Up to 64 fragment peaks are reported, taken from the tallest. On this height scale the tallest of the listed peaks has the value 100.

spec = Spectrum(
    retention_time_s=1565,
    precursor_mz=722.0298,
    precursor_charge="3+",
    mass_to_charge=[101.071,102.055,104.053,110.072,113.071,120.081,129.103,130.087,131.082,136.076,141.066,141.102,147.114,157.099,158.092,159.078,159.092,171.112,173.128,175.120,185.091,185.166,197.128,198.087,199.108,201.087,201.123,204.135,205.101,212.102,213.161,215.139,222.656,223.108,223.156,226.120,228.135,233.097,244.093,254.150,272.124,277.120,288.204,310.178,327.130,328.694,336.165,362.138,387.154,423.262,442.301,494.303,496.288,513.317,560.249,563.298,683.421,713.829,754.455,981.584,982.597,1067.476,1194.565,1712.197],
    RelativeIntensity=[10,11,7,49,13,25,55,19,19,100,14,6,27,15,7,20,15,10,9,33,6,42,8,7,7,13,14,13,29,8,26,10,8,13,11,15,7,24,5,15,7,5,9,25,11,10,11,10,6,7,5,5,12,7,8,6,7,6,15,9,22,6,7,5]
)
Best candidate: GTLSYPTHINAEADAEALYK, probability 90%
Formula: C96H146N24O33 | Precursor error: +8.8 ppm | Backbone bonds with an ion: 6 of 19 | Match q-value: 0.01 | Protein match: Annexin A7 (CLF_102249, H2KPM6) | Observed mass: 2163.068 Da
What each peak is:
147.114 → y1
310.178 → y2
423.262 → y3
494.303 → y4
1194.565 → y11
159.078 → b2
129.103 → y1-H2O
130.087 → y1-NH3
141.066 → b2-H2O
254.150 → b3-H2O
131.082 → a2
272.124 → int. AEA
336.165 → int. PTH
387.154 → int. AEAD
563.298 → int. PTHIN
102.055 → immonium E
110.072 → immonium H
136.076 → immonium Y

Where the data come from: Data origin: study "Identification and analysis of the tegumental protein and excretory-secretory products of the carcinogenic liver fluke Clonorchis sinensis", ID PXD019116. Organisms in this study: Rattus norvegicus and Clonorchis sinensis. Sample conditions: time: adult stage. The peptides result from digestion with trypsin. Instrument of acquisition: LTQ Orbitrap Elite.